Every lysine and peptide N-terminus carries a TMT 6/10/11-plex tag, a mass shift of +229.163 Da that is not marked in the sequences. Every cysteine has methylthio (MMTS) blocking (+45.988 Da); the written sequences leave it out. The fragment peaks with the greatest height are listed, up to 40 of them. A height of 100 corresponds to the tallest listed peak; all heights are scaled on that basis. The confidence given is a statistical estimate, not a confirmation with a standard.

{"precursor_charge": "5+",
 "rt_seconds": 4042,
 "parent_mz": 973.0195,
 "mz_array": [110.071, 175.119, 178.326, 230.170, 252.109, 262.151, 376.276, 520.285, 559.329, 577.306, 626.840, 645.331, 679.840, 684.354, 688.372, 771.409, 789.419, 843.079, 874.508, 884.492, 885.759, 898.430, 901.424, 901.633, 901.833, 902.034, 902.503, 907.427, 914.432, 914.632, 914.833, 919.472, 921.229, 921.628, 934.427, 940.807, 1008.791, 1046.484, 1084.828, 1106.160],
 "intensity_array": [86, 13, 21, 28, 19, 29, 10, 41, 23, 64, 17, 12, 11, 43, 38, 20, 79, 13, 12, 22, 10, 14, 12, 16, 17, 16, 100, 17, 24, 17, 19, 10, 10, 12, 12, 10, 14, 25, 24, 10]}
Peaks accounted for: 175.119 [y1+], 262.151 [y2+], 559.329 [b3+], 688.372 [b4+], 789.419 [b5+], 902.503 [b6+], 520.285 [b7++], 577.306 [b8++], 626.840 [b9++], 684.354 [b10++], 252.109 [y4-NH3++], 771.409 [b5-H2O+], 884.492 [b6-H2O+], 874.508 [a6+], 110.071 [Imm-H], 230.170 [intact tag]
Best hit: SLEETLHNVDLS[+79.9663]S[+79.9663]DDELPRDEEALEDS[+79.9663]AEEKM[+15.9949]EESR
How sure: 30%
Other candidates: SLEETLHNVDLSS[+79.9663]DDELPRDEEALEDS[+79.9663]AEEKM[+15.9949]EES[+79.9663]R [10%]; SLEETLHNVDLS[+79.9663]SDDELPRDEEALEDS[+79.9663]AEEKM[+15.9949]EES[+79.9663]R [5%]
Precursor neutral mass: 4860.061 Da

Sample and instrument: Material from Mus musculus was analysed. Recorded for this sample: strain: C57BL/6J; material: quadriceps muscle; extract: TiO2 phosphopeptide enrichment (acetyl-lysine flow-through); sex: male; mixed groups: young, aged, aged + Corylin, pooled reference. Digested with trypsin. Which instrument? Orbitrap Fusion Lumos.